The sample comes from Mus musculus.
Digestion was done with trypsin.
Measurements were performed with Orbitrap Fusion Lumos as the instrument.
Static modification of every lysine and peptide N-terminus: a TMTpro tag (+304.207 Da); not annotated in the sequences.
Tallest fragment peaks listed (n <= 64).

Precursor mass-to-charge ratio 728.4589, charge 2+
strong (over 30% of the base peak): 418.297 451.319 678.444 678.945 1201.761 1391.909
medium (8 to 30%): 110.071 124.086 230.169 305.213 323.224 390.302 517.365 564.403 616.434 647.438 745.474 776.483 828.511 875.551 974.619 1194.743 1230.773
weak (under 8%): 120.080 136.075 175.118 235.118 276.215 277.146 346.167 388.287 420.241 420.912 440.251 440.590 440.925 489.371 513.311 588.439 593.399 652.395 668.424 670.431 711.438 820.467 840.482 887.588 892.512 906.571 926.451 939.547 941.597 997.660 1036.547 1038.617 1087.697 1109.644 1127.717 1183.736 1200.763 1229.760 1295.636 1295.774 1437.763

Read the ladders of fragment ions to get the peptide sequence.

The precursor sits at m/z 728.4589 with charge 2+, so the neutral mass is 1454.903 Da.

y series, read from the C-terminus, beginning at water plus a proton (19.018):
y1 451.319: +432.301 = K(+304.21)
y2 564.403: +113.084 = L/I
y3 711.438: +147.035 = M(+15.99)
y4 840.482: +129.044 = E
y5 939.547: +99.065 = V
y6 1038.617: +99.070 = V
From the last y ion up to MH+: 417.29 = L/I with the terminal +304.21

Reading the b ions from the N-terminus, with a proton (1.007) as the start:
b1 418.297: +417.290 = L/I with the terminal +304.21
b2 517.365: +99.068 = V
b3 616.434: +99.069 = V
b4 745.474: +129.040 = E
b5 892.512: +147.038 = M(+15.99)
Gap from the last b ion to MH+ - H2O: 545.39 = possibly K(+304.21) + L/I (order not shown)

The peptide IVVEM(ox)IK is the match, with a theoretical mass of 1454.903 Da. Caveat: nothing in these steps tells L from I.

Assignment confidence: confident
Interpreted peaks:
- 451.319: y1
- 564.403: y2
- 711.438: y3
- 840.482: y4
- 939.547: y5
- 1038.617: y6
- 418.297: b1
- 517.365: b2
- 616.434: b3
- 745.474: b4
- 892.512: b5
- 647.438: y3-CH4SO
- 776.483: y4-CH4SO
- 875.551: y5-CH4SO
- 974.619: y6-CH4SO
- 828.511: b5-CH4SO
- 941.597: b6-CH4SO
- 390.302: a1
- 489.371: a2
- 588.439: a3
- 305.213: tag ion